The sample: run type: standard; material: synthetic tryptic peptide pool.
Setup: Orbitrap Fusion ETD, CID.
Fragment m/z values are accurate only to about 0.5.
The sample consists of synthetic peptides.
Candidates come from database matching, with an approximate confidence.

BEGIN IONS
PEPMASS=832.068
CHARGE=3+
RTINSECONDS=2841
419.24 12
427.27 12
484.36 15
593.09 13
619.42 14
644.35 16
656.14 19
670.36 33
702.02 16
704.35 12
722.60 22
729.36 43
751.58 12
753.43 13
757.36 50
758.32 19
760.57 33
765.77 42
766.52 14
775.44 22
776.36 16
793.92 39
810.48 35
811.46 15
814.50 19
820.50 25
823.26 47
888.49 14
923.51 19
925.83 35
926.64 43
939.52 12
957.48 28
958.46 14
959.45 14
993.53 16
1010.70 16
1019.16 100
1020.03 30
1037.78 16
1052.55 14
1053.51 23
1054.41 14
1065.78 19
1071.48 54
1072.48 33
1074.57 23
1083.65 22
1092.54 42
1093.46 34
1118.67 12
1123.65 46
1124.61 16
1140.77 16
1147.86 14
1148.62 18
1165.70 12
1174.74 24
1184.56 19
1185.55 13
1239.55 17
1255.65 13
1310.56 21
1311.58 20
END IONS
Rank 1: DVDKWSFDVFALNEASGEHSLK
How sure: 0.99
PTMs: none
Calculated monoisotopic mass: 2493.1812 Da
Explained intensity: 51%
Measured neutral mass: 2493.182 Da
Residues whose order the peaks leave open: D3-K4, S6-D8, E14-A15, G17-E18, H19-L21
Fragment matches: [(484.36, "y4"), (593.09, "y11(2+)"), (644.35, "b5"), (656.14, "b11(2+)"), (670.36, "y6"), (702.02, "y13(2+)"), (751.58, "y14(2+)"), (757.36, "y7"), (758.32, "y7 iso1"), (793.92, "y21(3+)"), (925.83, "y17(2+)"), (957.48, "y9"), (958.46, "y9 iso1"), (993.53, "b8"), (1019.16, "y18(2+)"), (1053.51, "y10-H2O"), (1054.41, "y10-H2O iso1"), (1071.48, "y10"), (1072.48, "y10 iso1"), (1092.54, "b9"), (1093.46, "b9 iso1"), (1140.77, "y20(2+)"), (1165.70, "b21-H2O(2+)"), (1174.74, "b21(2+)"), (1184.56, "y11"), (1185.55, "y11 iso1"), (1239.55, "b10"), (1255.65, "y12"), (1310.56, "b11"), (1311.58, "b11 iso1")]